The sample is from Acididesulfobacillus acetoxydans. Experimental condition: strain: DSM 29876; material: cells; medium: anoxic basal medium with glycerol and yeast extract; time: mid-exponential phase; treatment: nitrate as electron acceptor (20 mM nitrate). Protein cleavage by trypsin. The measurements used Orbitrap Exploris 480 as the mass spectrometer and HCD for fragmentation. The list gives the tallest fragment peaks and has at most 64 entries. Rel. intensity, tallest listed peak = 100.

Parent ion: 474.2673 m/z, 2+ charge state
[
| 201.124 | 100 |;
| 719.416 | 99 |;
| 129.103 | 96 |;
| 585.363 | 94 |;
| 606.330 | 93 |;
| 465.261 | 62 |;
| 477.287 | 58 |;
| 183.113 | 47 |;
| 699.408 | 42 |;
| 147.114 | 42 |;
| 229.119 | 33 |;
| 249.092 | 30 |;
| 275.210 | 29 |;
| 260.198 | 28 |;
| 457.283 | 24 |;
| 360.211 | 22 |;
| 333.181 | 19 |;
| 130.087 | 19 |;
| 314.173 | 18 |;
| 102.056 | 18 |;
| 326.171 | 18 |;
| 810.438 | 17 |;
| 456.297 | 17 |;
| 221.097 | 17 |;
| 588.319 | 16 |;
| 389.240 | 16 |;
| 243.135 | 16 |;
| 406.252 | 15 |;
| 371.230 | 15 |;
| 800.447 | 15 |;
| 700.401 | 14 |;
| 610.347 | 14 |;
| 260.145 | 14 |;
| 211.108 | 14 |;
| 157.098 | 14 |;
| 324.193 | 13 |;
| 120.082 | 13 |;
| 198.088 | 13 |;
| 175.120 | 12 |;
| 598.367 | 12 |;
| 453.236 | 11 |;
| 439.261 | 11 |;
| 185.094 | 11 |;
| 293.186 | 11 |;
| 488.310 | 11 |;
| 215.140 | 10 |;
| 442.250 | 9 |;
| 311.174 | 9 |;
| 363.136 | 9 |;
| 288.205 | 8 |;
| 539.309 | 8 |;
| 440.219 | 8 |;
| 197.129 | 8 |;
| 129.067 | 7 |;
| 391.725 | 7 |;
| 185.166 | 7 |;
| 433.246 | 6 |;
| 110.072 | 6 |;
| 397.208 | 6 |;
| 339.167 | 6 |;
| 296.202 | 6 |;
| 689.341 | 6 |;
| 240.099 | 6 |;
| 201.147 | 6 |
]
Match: EVIEAMKK 99%
Molecular formula: C41H74N10O13S; Matched intensity: 55%; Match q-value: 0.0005; Source protein: Fumarate hydratase (DEACI_0124, A0A8S0W1L4); Organism: Acididesulfobacillus acetoxydans; Peptide ends: one end was not made by the enzyme; Order not shown by the fragments: E1-V2
Annotated peaks: 147.114 [y1], 275.210 [y2], 406.252 [y3], 477.287 [y4], 606.330 [y5], 719.416 [y6], 360.211 [y6^2], 229.119 [b2], 129.103 [y1-H2O], 130.087 [y1-NH3], 588.319 [y5-H2O], 211.108 [b2-H2O], 324.193 [b3-H2O], 453.236 [b4-H2O], 102.056 [a1], 201.124 [a2], 465.261 [precursor-H2O^2], 215.140 [int(IE-CO)], 243.135 [int(IE)], 260.145 [int(MK)], 314.173 [int(IEA)]